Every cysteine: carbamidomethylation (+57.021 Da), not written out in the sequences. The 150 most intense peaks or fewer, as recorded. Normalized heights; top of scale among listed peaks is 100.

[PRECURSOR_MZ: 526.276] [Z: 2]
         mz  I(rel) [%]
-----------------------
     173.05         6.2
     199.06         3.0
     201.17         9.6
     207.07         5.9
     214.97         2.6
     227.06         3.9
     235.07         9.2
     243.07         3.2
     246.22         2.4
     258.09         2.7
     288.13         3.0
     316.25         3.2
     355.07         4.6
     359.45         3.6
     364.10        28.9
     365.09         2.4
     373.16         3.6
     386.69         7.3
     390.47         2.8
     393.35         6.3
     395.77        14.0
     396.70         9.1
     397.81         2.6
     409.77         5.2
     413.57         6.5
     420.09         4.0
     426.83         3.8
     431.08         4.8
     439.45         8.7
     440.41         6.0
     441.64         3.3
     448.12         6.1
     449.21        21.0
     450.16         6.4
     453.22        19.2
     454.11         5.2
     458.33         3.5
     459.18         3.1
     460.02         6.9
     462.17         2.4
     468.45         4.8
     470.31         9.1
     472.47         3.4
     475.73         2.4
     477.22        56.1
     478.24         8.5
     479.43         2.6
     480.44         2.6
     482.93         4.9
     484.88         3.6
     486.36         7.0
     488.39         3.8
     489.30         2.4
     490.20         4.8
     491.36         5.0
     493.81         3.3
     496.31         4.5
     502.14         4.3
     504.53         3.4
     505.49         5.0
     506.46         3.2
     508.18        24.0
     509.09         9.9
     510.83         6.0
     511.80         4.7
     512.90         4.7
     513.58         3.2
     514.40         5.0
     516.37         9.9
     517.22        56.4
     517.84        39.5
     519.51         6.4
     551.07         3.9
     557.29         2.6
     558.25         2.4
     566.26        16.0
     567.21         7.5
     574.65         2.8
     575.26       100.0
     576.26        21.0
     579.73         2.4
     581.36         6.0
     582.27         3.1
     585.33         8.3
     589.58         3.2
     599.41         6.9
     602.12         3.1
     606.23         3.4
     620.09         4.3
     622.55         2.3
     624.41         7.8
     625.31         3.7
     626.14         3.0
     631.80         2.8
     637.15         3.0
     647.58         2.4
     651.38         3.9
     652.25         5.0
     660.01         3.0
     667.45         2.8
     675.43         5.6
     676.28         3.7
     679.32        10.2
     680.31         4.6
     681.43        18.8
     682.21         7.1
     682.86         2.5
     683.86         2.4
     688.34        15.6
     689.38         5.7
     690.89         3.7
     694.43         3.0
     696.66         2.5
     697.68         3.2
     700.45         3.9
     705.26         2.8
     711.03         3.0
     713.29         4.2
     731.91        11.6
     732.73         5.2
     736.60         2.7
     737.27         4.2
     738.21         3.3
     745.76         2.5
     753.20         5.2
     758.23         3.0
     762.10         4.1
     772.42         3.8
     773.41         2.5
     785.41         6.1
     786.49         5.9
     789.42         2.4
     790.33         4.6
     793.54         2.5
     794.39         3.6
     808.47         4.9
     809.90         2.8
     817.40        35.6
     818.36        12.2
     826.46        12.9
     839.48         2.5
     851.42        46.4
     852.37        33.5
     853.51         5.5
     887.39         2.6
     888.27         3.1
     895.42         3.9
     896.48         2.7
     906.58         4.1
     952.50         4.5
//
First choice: VGSELLYDR
Chance of being right: 99%
Lower-ranked matches: nothing close
PTMs: none | Elemental formula: C46H74N12O16 | Matched intensity: 18% | Backbone bonds with an ion: 5 of 8 | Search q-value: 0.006 | Source protein: Glycosyltransferase (KP509_23G028100, A0A8T2RY75) | Measured neutral mass: 1050.537 Da | Residues whose order the peaks leave open: S3-E4, Y7-R9
Fragment matches: 373.16: b_4+, 395.77: y_6-H2O++, 453.22: y_3+, 454.11: y_3+ 13C, 477.22: y_8++, 517.22: precursor-H2O++, 566.26: y_4+, 567.21: y_4+ 13C, 599.41: b_6+, 679.32: y_5+, 680.31: y_5+ 13C, 895.42: y_7+, 896.48: y_7+ 13C, 952.50: y_8+

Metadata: Sample: Ceratopteris richardii. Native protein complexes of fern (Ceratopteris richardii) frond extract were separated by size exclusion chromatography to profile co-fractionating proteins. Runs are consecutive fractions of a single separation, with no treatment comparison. Conditions of this sample: run type: fraction series; material: frond extract; extract: native extract, size exclusion chromatography. The sample was digested using trypsin. Source instrument: Orbitrap Fusion. Fragment m/z values are accurate only to about 0.5.